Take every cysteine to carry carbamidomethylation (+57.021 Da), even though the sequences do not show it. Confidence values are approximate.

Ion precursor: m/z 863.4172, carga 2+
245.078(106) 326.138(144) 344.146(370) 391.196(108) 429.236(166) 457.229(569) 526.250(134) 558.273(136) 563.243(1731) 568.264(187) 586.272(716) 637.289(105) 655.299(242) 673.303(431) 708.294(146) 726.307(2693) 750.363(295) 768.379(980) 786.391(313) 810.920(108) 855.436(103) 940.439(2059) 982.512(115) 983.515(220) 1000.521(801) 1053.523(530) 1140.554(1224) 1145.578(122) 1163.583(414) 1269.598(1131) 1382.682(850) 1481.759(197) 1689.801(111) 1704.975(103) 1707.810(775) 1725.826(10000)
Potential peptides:
1) EDVIESIK[hydroxyisobutyryl]YDGTDR	fairly high, 90%
Mods: hydroxyisobutyrylation on K8
Elemental formula: C73H116N18O30
Error: +5.4 ppm
Share of listed intensity explained: 93%
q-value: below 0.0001
Species: Mus musculus
Precursor neutral mass: 1724.820 Da
Order not fixed by the main ion series: E1-D2, D10-G11, T12-R14
Peak identities: precursor 1725.83; y6 726.31; y7 940.44; y5 563.24; y9 1140.55; y10 1269.60; b7-H2O 768.38; y11 1382.68; b8 1000.52; b5 586.27; b4 457.23; y8 1053.52; b6 673.30; b9 1163.58; b3 344.15; b7 786.39; b6-H2O 655.30; y12 1481.76; b5-H2O 568.26; a4 429.24; y6-H2O 708.29; b3-H2O 326.14; b9-H2O 1145.58; b8-H2O 982.51; y3 391.20; b2 245.08

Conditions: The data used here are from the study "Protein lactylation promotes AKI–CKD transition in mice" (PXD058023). Organism of origin: Mus musculus. Sample details: material: kidney. The peptides result from digestion with trypsin. MS/MS acquired on timsTOF Pro. Peaks come from MaxQuant's processed lists, in which most multiply charged fragments are given as 1+.